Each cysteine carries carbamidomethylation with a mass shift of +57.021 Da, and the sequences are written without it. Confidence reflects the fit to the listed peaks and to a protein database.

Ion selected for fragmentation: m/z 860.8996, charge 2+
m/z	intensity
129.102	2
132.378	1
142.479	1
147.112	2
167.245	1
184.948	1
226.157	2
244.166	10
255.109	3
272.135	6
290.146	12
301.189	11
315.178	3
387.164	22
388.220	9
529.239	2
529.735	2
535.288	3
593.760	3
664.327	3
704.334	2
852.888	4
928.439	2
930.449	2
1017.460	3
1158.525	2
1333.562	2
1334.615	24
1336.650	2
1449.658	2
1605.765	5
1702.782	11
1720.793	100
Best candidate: DRN[Deamidated]GFISHEEFSGPK
Certainty: firm, 99%
Modifications: deamidation on N3
Calculated mass: 1719.7853 Da
Matched intensity: 84%
Cleavages seen: 12 of 14
Protein's organism: Trichoplusia ni
Residues the ladder does not order: G4-I6
Peaks accounted for:
y1-H2O+	129.10
y1+	147.11
y2-H2O+	226.16
y2+	244.17
b2-NH3+	255.11
b2+	272.14
y3+	301.19
b3+	387.16
y4+	388.22
b9++	529.24
y5+	535.29
b10++	593.76
y6+	664.33
b6+	704.33
b8+	928.44
y8+	930.45
y9+	1017.46
b11+	1333.56
y12+	1334.62
y13+	1449.66
y14+	1605.77
parent+	1720.79

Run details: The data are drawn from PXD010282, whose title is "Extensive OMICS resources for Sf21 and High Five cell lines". Organisms in this study: Spodoptera frugiperda and Trichoplusia ni. Sample conditions: strain: High Five; material: cells; extract: tryptic peptides, high pH reversed-phase prefractionated; method: MaxQuant Andromeda peak list, HCD FTMS. Proteins were digested with trypsin. The peak lists were processed by MaxQuant, which moves fragments of known charge to their 1+ m/z.